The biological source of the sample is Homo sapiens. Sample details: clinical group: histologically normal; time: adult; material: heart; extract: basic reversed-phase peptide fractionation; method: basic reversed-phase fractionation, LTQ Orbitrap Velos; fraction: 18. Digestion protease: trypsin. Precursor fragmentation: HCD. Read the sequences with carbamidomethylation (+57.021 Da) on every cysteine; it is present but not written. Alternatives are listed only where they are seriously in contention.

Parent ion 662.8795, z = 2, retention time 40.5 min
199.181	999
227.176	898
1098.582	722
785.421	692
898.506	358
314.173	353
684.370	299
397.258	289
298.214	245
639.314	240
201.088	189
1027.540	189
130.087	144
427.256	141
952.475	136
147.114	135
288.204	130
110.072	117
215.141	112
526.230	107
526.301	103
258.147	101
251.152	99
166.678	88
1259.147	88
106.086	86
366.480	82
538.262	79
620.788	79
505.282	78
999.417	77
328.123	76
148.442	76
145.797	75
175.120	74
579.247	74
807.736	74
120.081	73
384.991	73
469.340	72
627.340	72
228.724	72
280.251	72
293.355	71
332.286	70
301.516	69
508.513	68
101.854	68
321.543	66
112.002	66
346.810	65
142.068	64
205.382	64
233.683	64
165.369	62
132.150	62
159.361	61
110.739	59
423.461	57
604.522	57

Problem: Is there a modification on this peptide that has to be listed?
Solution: Yes, report deamidation on Q4.

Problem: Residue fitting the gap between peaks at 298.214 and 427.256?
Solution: The gap amounts to 129.042; the matching residue is glutamine (Q) with deamidation at residue mass 129.043.

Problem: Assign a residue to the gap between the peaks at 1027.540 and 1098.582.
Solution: The difference is 71.042, which corresponds to alanine (A), residue mass 71.037.

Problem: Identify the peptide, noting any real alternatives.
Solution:
1. ILAQ(deam)ITGTEHLK | 99%

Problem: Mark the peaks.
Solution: 147.114 y1; 397.258 y3; 526.301 y4; 684.370 y6; 785.421 y7; 898.506 y8; 1027.540 y9; 1098.582 y10; 227.176 b2; 298.214 b3; 427.256 b4; 130.087 y1-17; 199.181 a2; 201.088 int(AQ(deam)); 215.141 int(IT); 251.152 int(HL); 314.173 int(LAQ(deam)); 110.072 Imm-H

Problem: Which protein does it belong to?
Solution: PDZ and LIM domain protein 5 (PDLIM5, Q96HC4), residues 285 to 296.

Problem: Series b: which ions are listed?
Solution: b2, b3 and b4.

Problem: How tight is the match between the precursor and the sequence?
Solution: Compared with the calculated m/z (662.8772), the error amounts to +3.5 ppm.

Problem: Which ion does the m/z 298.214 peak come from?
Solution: The ion b3 accounts for m/z 298.214: the first 3 residues (ILA), charge 1+.